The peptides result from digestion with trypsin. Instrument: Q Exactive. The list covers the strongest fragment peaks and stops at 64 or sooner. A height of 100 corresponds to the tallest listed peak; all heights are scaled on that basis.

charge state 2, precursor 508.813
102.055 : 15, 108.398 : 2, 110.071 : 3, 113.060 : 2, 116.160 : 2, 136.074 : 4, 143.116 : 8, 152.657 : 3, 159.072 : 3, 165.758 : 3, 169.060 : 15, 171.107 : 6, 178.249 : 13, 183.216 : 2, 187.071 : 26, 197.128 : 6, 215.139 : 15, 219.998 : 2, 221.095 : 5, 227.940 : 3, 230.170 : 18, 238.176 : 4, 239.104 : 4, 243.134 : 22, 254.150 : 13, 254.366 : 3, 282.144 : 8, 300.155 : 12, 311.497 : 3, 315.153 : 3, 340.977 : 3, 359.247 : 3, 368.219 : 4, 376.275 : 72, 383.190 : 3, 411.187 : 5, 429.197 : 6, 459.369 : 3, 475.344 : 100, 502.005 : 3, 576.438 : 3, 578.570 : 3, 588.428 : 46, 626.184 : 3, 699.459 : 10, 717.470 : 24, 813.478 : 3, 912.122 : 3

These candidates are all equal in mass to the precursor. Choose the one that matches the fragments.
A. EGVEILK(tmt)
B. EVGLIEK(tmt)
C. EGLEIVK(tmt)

The answer is C. b and y ions that find a matching peak: 2 for A, 1 for B and 7 for C.

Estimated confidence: almost certain
Ion assignments: 102.055 -> a1; 169.060 -> b2-H2O; 187.071 -> b2; 215.139 -> internal-LE-CO; 230.170 -> intact tag; 243.134 -> internal-LE; 282.144 -> b3-H2O; 300.155 -> b3; 359.247 -> y1-NH3; 376.275 -> y1; 411.187 -> b4-H2O; 429.197 -> b4; 475.344 -> y2; 588.428 -> y3; 699.459 -> y4-H2O; 717.470 -> y4